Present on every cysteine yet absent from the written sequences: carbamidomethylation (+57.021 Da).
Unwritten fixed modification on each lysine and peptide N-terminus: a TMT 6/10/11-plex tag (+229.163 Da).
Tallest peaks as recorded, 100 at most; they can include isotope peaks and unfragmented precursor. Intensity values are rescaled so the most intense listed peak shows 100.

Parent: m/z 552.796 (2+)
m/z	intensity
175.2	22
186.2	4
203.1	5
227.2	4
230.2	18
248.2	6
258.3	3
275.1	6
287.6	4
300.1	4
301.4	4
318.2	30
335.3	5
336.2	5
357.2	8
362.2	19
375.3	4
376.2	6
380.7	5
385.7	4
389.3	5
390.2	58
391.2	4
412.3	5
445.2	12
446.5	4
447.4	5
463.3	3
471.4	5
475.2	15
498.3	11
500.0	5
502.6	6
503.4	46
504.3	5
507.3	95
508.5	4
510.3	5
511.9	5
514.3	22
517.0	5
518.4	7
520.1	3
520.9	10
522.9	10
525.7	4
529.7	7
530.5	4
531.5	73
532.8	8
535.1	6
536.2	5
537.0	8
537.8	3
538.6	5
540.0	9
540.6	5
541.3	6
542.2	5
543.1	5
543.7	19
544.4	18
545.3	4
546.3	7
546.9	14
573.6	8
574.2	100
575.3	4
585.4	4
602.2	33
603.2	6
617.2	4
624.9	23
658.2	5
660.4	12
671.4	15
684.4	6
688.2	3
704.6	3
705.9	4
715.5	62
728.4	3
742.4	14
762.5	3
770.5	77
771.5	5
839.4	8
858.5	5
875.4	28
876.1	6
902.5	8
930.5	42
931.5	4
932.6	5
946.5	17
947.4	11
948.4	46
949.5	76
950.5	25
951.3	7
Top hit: CLAPVCR
Match confidence: high, 99%
Intensity explained: 49% | Bonds covered: 6 of 6 | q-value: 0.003 | Protein: Glyceraldehyde-3-phosphate dehydrogenase (GAPDH3, A0SNX1) | Protein positions: 171-177 | Organism: Paratrimastix pyriformis | Specificity: one end was not made by the enzyme
Peak identities:
175.2  y1
335.3  y2
531.5  y4
602.2  y5
715.5  y6
390.2  b1
503.4  b2
574.2  b3
671.4  b4
770.5  b5
930.5  b6
318.2  y2-NH3
514.3  y4-NH3
585.4  y5-NH3
362.2  a1
475.2  a2
546.3  a3
742.4  a5
902.5  a6
543.7  precursor-H2O^2
391.2  b1 M+1
504.3  b2 M+1
575.3  b3 M+1
603.2  y5 M+1
771.5  b5 M+1
931.5  b6 M+1

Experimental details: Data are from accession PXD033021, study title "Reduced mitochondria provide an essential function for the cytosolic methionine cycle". The specimen is from Paratrimastix pyriformis. Conditions of this sample: material: cells; tmt channels: differential centrifugation subcellular fractions (LOPIT). Digestion of the proteins employed trypsin. Instrument and fragmentation method: Orbitrap Fusion, CID. Fragment tolerance: 0.5 m/z.